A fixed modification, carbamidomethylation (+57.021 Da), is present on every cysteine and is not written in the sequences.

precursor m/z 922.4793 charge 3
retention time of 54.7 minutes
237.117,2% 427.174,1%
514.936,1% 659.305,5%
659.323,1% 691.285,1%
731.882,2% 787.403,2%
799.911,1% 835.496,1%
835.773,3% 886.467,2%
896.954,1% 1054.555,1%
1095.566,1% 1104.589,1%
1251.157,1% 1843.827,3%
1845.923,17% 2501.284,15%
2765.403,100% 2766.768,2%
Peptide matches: none found
Precursor neutral mass: 2764.416 Da

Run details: Enzyme: trypsin.